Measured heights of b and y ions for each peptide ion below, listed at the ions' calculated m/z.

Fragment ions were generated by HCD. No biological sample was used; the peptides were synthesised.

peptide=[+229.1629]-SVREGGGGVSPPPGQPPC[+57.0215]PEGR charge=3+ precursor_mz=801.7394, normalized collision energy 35
* [175.119,80] (y(1))
* [232.140,180] (y(2))
* [286.690,20] (b(3)²⁺)
* [358.163,70] (y(6)²⁺)
* [406.690,360] (y(7)²⁺)
* [458.236,110] (y(4))
* [465.254,60] (b(8)²⁺)
* [514.788,130] (b(9)²⁺)
* [547.756,90] (y(10)²⁺)
* [558.304,689] (b(10)²⁺)
* [596.282,789] (y(11)²⁺)
* [606.830,390] (b(11)²⁺)
* [644.809,599] (y(12)²⁺)
* [655.357,240] (b(12)²⁺)
* [715.319,210] (y(6))
* [732.394,130] (b(14)²⁺)
* [796.423,450] (b(15)²⁺)
* [812.372,899] (y(7))
* [929.500,90] (b(8))
* [940.431,50] (y(8))
* [997.452,200] (y(9))
* [1028.569,140] (b(9))
* [1094.505,999] (y(10))
* [1115.601,779] (b(10))
* [1191.557,809] (y(11))
* [1288.610,290] (y(12))
* [1375.642,50] (y(13))
* [1463.780,30] (b(14))
* [1591.839,70] (b(15))

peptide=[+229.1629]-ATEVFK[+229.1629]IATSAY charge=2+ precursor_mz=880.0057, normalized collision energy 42
* [182.081,50] (y(1))
* [253.118,40] (y(2))
* [301.207,370] (b(1))
* [402.255,250] (b(2))
* [531.298,999] (b(3))
* [567.850,829] (b(6)²⁺)
* [624.392,370] (b(7)²⁺)
* [630.366,719] (b(4))
* [659.910,320] (b(8)²⁺)
* [710.434,120] (b(9)²⁺)
* [753.950,90] (b(10)²⁺)
* [777.434,440] (b(5))
* [789.469,30] (b(11)²⁺)
* [982.577,60] (y(7))
* [1129.646,50] (y(8))
* [1134.692,50] (b(6))
* [1228.714,20] (y(9))
* [1247.776,20] (b(7))
* [1458.804,20] (y(11))

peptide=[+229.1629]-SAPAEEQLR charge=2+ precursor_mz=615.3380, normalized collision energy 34
* [175.119,869] (y(1))
* [288.203,90] (y(2))
* [317.202,609] (b(1))
* [388.239,999] (b(2))
* [416.262,430] (y(3))
* [421.722,40] (y(7)²⁺)
* [485.292,30] (b(3))
* [545.304,490] (y(4))
* [556.329,360] (b(4))
* [674.347,30] (y(5))
* [685.372,749] (b(5))
* [745.384,50] (y(6))
* [814.414,400] (b(6))
* [842.437,549] (y(7))
* [913.474,230] (y(8))
* [942.473,320] (b(7))
* [1055.557,170] (b(8))

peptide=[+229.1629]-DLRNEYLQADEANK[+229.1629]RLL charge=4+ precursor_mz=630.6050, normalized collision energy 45
* [132.102,40] (y(1))
* [245.186,40] (y(2))
* [307.695,220] (b(3)²⁺)
* [345.197,999] (b(1))
* [364.716,100] (b(4)²⁺)
* [379.776,30] (y(4)²⁺)
* [401.287,60] (y(3))
* [429.238,529] (b(5)²⁺)
* [436.798,30] (y(5)²⁺)
* [458.281,190] (b(2))
* [472.316,210] (y(6)²⁺)
* [510.769,350] (b(6)²⁺)
* [536.837,320] (y(7)²⁺)
* [567.311,190] (b(7)²⁺)
* [594.351,80] (y(8)²⁺)
* [614.382,30] (b(3))
* [629.869,80] (y(9)²⁺)
* [631.341,330] (b(8)²⁺)
* [666.859,50] (b(9)²⁺)
* [688.046,40] (y(15)³⁺)
* [693.899,90] (y(10)²⁺)
* [707.044,20] (b(14)³⁺)
* [724.373,320] (b(10)²⁺)
* [725.741,70] (y(16)³⁺)
* [728.425,10] (b(4))
* [750.441,70] (y(11)²⁺)
* [824.412,20] (b(12)²⁺)
* [831.972,40] (y(12)²⁺)
* [857.468,50] (b(5))
* [881.434,20] (b(13)²⁺)
* [953.515,20] (y(14)²⁺)
* [1020.531,30] (b(6))
* [1031.566,40] (y(15)²⁺)
* [1072.668,20] (y(7))
* [1133.615,20] (b(7))

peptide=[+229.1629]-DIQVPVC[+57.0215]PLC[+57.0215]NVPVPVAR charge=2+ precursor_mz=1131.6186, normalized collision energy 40
* [175.119,120] (y(1))
* [246.156,30] (y(2))
* [345.197,609] (b(1))
* [442.277,120] (y(4))
* [458.281,390] (b(2))
* [586.340,999] (b(3))
* [638.398,160] (y(6))
* [685.408,250] (b(4))
* [737.467,60] (y(7))
* [782.461,40] (b(5))
* [789.418,10] (y(14)²⁺)
* [851.510,30] (y(8))
* [881.529,40] (b(6))
* [1011.540,40] (y(9))
* [1041.560,50] (b(7))
* [1124.625,20] (y(10))
* [1221.677,140] (y(11))
* [1381.708,60] (y(12))
* [1480.776,20] (y(13))
* [1577.829,380] (y(14))
* [1676.897,40] (y(15))
* [1804.956,20] (y(16))
* [1918.040,20] (y(17))

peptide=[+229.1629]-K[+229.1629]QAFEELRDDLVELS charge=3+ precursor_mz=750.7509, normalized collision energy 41
* [106.050,145] (y(1))
* [219.134,161] (y(2))
* [294.218,193] (b(1)²⁺)
* [358.247,338] (b(2)²⁺)
* [393.766,354] (b(3)²⁺)
* [467.300,177] (b(4)²⁺)
* [531.821,387] (b(5)²⁺)
* [587.428,145] (b(1))
* [596.342,805] (b(6)²⁺)
* [652.884,274] (b(7)²⁺)
* [715.487,64] (b(2))
* [730.935,97] (b(8)²⁺)
* [786.524,48] (b(3))
* [788.448,113] (b(9)²⁺)
* [845.962,999] (b(10)²⁺)
* [902.504,209] (b(11)²⁺)
* [933.592,48] (b(4))
* [952.038,129] (b(12)²⁺)
* [1016.559,64] (b(13)²⁺)
* [1059.568,64] (y(9))
* [1062.635,48] (b(5))
* [1188.611,48] (y(10))
* [1191.677,81] (b(6))
* [1464.722,48] (y(12))

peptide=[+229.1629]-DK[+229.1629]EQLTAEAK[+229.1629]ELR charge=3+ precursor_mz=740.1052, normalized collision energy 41
* [175.119,999] (y(1))
* [288.203,768] (y(2))
* [345.197,415] (b(1))
* [416.252,323] (b(3)²⁺)
* [417.246,92] (y(3))
* [423.274,123] (y(5)²⁺)
* [480.282,476] (b(4)²⁺)
* [536.824,169] (b(5)²⁺)
* [573.838,77] (y(8)²⁺)
* [587.348,108] (b(6)²⁺)
* [622.866,46] (b(7)²⁺)
* [687.387,154] (b(8)²⁺)
* [694.409,46] (y(10)²⁺)
* [722.906,61] (b(9)²⁺)
* [831.498,108] (b(3))
* [845.541,123] (y(5))
* [901.535,46] (b(10)²⁺)
* [937.559,77] (y(12)²⁺)
* [959.556,108] (b(4))
* [966.056,92] (b(11)²⁺)
* [974.583,46] (y(6))
* [1022.598,200] (b(12)²⁺)
* [1045.620,108] (y(7))
* [1072.640,61] (b(5))
* [1146.668,169] (y(8))
* [1259.752,61] (y(9))
* [1373.768,46] (b(8))
* [1387.811,77] (y(10))

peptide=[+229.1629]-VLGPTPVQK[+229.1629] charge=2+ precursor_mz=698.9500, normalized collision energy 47
* [329.239,999] (b(1))
* [350.731,10] (y(4)²⁺)
* [376.276,310] (y(1))
* [442.323,280] (b(2))
* [499.344,230] (b(3))
* [504.334,260] (y(2))
* [596.397,20] (b(4))
* [603.403,50] (y(3))
* [697.445,70] (b(5))
* [700.456,250] (y(4))
* [801.503,20] (y(5))
* [898.556,20] (y(6))
* [955.577,30] (y(7))
* [1068.661,10] (y(8))

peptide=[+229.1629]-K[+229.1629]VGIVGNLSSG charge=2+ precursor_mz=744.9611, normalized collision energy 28
* [163.071,30] (y(2))
* [250.103,40] (y(3))
* [363.187,20] (y(4))
* [478.339,260] (b(5)²⁺)
* [506.850,90] (b(6)²⁺)
* [534.252,20] (y(6))
* [563.871,909] (b(7)²⁺)
* [587.428,80] (b(1))
* [620.413,999] (b(8)²⁺)
* [633.320,30] (y(7))
* [663.929,929] (b(9)²⁺)
* [686.497,50] (b(2))
* [707.445,280] (b(10)²⁺)
* [743.518,30] (b(3))
* [856.602,100] (b(4))
* [902.494,10] (y(10))
* [955.670,100] (b(5))
* [1012.692,30] (b(6))
* [1126.735,60] (b(7))
* [1239.819,30] (b(8))

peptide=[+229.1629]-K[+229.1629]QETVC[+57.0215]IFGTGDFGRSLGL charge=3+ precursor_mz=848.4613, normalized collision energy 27
* [132.102,20] (y(1))
* [294.218,30] (b(1)²⁺)
* [422.768,180] (b(3)²⁺)
* [473.292,270] (b(4)²⁺)
* [522.826,350] (b(5)²⁺)
* [587.428,40] (b(1))
* [602.362,120] (y(6))
* [602.842,959] (b(6)²⁺)
* [659.384,999] (b(7)²⁺)
* [732.918,739] (b(8)²⁺)
* [749.430,599] (y(7))
* [761.429,380] (b(9)²⁺)
* [811.952,240] (b(10)²⁺)
* [840.463,110] (b(11)²⁺)
* [864.457,80] (y(8))
* [897.977,599] (b(12)²⁺)
* [921.479,230] (y(9))
* [945.577,30] (b(4))
* [971.511,70] (b(13)²⁺)
* [1000.022,50] (b(14)²⁺)
* [1022.527,120] (y(10))
* [1044.645,50] (b(5))
* [1079.548,460] (y(11))
* [1204.676,60] (b(6))
* [1226.616,380] (y(12))
* [1317.760,40] (b(7))
* [1339.700,80] (y(13))
* [1499.731,70] (y(14))

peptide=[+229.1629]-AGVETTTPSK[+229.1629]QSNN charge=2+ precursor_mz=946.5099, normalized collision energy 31
* [301.207,440] (b(1))
* [358.229,290] (b(2))
* [457.297,669] (b(3))
* [462.194,50] (y(4))
* [586.340,779] (b(4))
* [687.387,350] (b(5))
* [715.916,579] (b(10)²⁺)
* [779.946,709] (b(11)²⁺)
* [788.435,440] (b(6))
* [819.452,120] (y(5))
* [823.462,360] (b(12)²⁺)
* [880.483,470] (b(13)²⁺)
* [889.483,989] (b(7))
* [906.484,50] (y(6))
* [1003.537,999] (y(7))
* [1104.585,230] (y(8))
* [1205.632,170] (y(9))
* [1306.680,190] (y(10))
* [1435.723,100] (y(11))
* [1591.812,50] (y(13))

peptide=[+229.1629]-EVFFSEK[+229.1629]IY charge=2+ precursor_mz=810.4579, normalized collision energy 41
* [359.213,999] (b(1))
* [458.281,539] (b(2))
* [605.350,440] (b(3))
* [631.355,549] (y(8)²⁺)
* [652.423,190] (y(3))
* [663.379,120] (b(7)²⁺)
* [752.418,230] (b(4))
* [781.466,100] (y(4))
* [839.450,200] (b(5))
* [868.498,290] (y(5))
* [968.493,290] (b(6))
* [1015.566,150] (y(6))
* [1162.635,120] (y(7))
* [1261.703,100] (y(8))

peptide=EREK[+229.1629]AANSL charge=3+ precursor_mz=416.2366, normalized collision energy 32
* [132.102,230] (y(1))
* [219.134,190] (y(2))
* [286.151,20] (b(2))
* [386.729,100] (b(4)²⁺)
* [422.248,240] (b(5)²⁺)
* [457.766,549] (b(6)²⁺)
* [514.788,999] (b(7)²⁺)
* [558.304,310] (b(8)²⁺)

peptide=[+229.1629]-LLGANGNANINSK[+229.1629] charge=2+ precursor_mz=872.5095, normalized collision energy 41
* [343.254,999] (b(1))
* [376.276,609] (y(1))
* [456.338,410] (b(2))
* [463.308,300] (y(2))
* [513.360,450] (b(3))
* [577.351,320] (y(3))
* [584.397,220] (b(4))
* [690.435,160] (y(4))
* [698.440,150] (b(5))
* [755.461,110] (b(6))
* [804.478,100] (y(5))
* [869.504,200] (b(7))
* [875.515,70] (y(6))
* [940.541,90] (b(8))
* [989.558,30] (y(7))
* [1046.579,60] (y(8))
* [1054.584,170] (b(9))
* [1160.622,30] (y(9))
* [1281.711,30] (b(11))
* [1288.681,30] (y(11))